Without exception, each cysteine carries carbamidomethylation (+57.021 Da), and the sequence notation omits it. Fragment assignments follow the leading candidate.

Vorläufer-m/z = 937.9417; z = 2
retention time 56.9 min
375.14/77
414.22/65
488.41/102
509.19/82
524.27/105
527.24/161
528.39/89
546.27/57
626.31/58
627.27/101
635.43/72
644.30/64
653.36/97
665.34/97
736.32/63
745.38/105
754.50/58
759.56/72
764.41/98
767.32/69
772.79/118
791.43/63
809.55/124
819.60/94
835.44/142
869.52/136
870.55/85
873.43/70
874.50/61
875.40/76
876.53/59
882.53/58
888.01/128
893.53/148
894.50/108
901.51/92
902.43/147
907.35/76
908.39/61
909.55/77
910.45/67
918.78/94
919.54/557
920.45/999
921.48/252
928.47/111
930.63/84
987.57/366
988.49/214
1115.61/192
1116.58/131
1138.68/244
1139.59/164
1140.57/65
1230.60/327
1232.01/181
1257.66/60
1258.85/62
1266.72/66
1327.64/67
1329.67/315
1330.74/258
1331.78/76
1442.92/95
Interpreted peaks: {"y3": 375.14, "y4": 488.41, "y6": 745.38, "y7": 873.43, "y8": 930.63, "y9": 987.57, "y11": 1115.61, "y12": 1230.60, "y13": 1329.67, "y13++": 665.34, "b6": 644.30, "b7": 759.56, "b13": 1257.66, "b4-H2O": 414.22, "b5-H2O": 527.24, "b6-H2O": 626.31, "b6-NH3": 627.27, "b9-H2O": 869.52, "precursor-H2O++": 928.47, "b9-H2O 13C": 870.55, "y9 13C": 988.49, "y11 13C": 1116.58, "y13 13C": 1330.74}
Candidate: DNTTIVDGAGGQQEIEAR via the M+1 peak
Match confidence: fairly confident
Other candidates: nothing close
Modifications: none
Calculated monoisotopic mass: 1872.8813 Da
Cleavages seen: 10 of 17
Observed mass: 1873.869 Da (M+1 peak)

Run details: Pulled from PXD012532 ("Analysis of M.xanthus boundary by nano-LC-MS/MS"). Sample source (organism): Myxococcus xanthus DK 1622. Proteomics of Myxococcus xanthus colony boundaries formed between wild-type DK1622 and the incompatible immunity mutant ΔMXAN_0049 on agar plates. Cells from the boundary zone are compared with cells from non-boundary interaction zones (DK1622 against DK1622 and ΔMXAN_0049 against ΔMXAN_0049), with three biological replicates each. Proteins were digested with trypsin. Instrument: LTQ Orbitrap Velos (fragmentation by CID). Fragment masses are of low resolution, good to about 0.5 m/z.